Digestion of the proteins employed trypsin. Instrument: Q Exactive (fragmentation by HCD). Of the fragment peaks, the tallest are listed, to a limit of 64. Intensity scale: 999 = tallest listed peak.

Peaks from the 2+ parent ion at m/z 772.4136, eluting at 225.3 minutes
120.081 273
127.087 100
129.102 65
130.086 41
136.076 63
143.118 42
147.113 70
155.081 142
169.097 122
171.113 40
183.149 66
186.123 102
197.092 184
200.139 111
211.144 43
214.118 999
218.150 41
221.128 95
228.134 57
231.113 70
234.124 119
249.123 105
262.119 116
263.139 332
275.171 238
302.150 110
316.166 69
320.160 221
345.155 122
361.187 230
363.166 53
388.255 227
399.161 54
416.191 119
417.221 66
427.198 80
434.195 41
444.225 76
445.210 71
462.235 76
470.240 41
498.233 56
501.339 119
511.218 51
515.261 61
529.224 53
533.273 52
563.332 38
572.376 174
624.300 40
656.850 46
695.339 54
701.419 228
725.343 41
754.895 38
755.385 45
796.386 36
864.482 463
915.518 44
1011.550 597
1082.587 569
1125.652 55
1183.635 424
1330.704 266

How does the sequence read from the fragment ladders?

Precursor neutral mass is 1542.813 Da (m/z 772.4136, charge state 2+).

y series, read from the C-terminus, beginning at water plus a proton (19.018):
y1 147.113: +128.095 = K
y2 218.150: +71.037 = A
y3 275.171: +57.021 = G
y4 388.255: +113.084 = L/I
y5 501.339: +113.084 = L/I
y6 572.376: +71.037 = A
y7 701.419: +129.043 = E
y8 864.482: +163.063 = Y
y9 1011.550: +147.068 = F
y10 1082.587: +71.037 = A
y11 1183.635: +101.048 = T
y12 1330.704: +147.069 = F
Subtracting the last y ion from MH+: 213.12 = possibly G + R, or N + V (order not shown)

b ions, from the N-terminus, starting at a proton (1.007):
b2 214.118: +213.111 = possibly G + R, or N + V (order not shown)
b3 361.187: +147.069 = F
b4 462.235: +101.048 = T
b5 533.273: +71.038 = A

These singly charged ions give only part of the sequence: [213.111 Da]FTAFYEALLGAK. L stands for leucine or isoleucine, which have the same mass.

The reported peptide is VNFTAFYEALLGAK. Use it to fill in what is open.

Gap 213.111 -> VN (213.111)
Peptide mass: 1542.808 Da (calculated).

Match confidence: confident
Assigned peaks: {"imm(F)": 120.081, "y1-H2O": 129.102, "y1-NH3": 130.086, "imm(Y)": 136.076, "internal LG-CO": 143.118, "y1": 147.113, "internal LG": 171.113, "a2": 186.123, "b2-NH3": 197.092, "y2-H2O": 200.139, "b2": 214.118, "y2": 218.150, "internal FT-CO": 221.128, "internal FT-H2O": 231.113, "internal NF-CO": 234.124, "internal FT": 249.123, "internal NF": 262.119, "y3": 275.171, "internal FTA-H2O": 302.150, "internal FTA": 320.160, "internal NFT-H2O": 345.155, "b3": 361.187, "internal NFT": 363.166, "y4": 388.255, "b4-H2O": 444.225, "b4-NH3": 445.210, "b4": 462.235, "y5": 501.339, "internal AFYE": 511.218, "b5-H2O": 515.261, "b5": 533.273, "y6": 572.376, "y12-H2O++": 656.850, "y7": 701.419, "y8": 864.482, "y9": 1011.550, "y10": 1082.587, "y11": 1183.635, "y12": 1330.704}